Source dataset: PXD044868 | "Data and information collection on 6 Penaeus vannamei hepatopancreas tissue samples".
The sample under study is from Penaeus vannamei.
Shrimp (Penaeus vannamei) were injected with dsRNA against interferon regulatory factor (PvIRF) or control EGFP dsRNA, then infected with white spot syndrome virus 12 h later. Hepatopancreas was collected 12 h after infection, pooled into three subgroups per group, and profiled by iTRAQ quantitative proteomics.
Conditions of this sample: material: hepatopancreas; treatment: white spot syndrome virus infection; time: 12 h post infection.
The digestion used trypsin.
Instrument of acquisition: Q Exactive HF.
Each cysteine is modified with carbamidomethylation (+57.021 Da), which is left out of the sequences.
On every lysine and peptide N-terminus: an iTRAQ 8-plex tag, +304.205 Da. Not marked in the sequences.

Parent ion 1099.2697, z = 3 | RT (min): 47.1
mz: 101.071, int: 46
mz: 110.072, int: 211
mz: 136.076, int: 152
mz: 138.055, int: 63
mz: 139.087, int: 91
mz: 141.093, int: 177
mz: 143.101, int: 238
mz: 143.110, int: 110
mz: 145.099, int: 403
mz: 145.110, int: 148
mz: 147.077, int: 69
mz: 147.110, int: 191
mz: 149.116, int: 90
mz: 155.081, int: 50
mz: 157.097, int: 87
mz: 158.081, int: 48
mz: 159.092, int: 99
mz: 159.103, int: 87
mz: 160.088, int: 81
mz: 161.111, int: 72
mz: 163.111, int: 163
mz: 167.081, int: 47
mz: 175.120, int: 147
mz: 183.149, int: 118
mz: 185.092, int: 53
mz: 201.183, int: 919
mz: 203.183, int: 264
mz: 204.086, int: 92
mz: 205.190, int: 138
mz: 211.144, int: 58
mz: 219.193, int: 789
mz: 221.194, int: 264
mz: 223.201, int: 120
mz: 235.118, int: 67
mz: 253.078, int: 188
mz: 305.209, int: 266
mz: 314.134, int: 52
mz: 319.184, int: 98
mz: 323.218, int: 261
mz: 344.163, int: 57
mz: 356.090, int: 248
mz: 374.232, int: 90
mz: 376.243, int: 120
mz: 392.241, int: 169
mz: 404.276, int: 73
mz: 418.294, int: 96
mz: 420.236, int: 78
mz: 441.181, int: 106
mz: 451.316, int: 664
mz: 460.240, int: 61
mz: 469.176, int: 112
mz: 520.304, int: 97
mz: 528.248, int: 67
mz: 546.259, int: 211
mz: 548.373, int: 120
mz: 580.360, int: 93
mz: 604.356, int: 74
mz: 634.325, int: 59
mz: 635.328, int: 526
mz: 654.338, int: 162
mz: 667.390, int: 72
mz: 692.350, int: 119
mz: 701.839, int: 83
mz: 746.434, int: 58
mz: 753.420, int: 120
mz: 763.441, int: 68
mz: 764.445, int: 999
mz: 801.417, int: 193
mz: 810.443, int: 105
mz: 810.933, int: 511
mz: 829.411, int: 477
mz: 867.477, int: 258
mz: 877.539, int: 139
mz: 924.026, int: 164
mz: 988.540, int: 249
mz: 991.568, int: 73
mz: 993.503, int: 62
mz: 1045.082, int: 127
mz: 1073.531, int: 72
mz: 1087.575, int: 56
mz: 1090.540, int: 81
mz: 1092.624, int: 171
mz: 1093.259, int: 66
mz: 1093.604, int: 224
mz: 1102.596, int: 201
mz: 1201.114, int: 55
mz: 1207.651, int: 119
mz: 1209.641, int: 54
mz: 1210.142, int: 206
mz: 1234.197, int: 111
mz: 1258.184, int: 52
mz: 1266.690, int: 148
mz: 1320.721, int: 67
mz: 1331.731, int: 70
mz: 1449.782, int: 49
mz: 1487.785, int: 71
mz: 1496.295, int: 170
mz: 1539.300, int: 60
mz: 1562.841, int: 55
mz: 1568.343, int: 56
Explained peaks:
- 451.316: y1
- 580.360: y2
- 667.390: y3
- 764.445: y4
- 877.539: y5
- 991.568: y6
- 1092.624: y7
- 1207.651: y8
- 1320.721: y9
- 1449.782: y10
- 1562.841: y11
- 1234.197: y16²⁺
- 392.241: b1
- 520.304: b2
- 635.328: b3
- 692.350: b4
- 829.411: b5
- 1073.531: b7
- 753.420: b8²⁺
- 810.933: b9²⁺
- 867.477: b10²⁺
- 924.026: b11²⁺
- 988.540: b12²⁺
- 1045.082: b13²⁺
- 1102.596: b14²⁺
- 1210.142: b16²⁺
- 1266.690: b17²⁺
- 746.434: y4-H2O
- 1258.184: b17-NH3²⁺
- 801.417: a5
- 1093.259: prec-H2O³⁺
- 1093.604: prec-NH3³⁺
- 157.097: int. PS-CO
- 167.081: int. PS-H2O
- 183.149: int. LP-CO
- 185.092: int. PS
- 211.144: int. LP
- 235.118: int. HP
- 314.134: int. PSE
- 101.071: Imm-Q
- 110.072: Imm-H
Hits:
  SQDGHPFKDILELDTNLPSEK - 0.99
Mods: only the fixed ones; Calculated monoisotopic mass: 3294.7864 Da; Cleavages seen: 19 of 20; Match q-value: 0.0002; From protein: Reticulon-like protein (C7M84_004847, A0A3R7M9D9)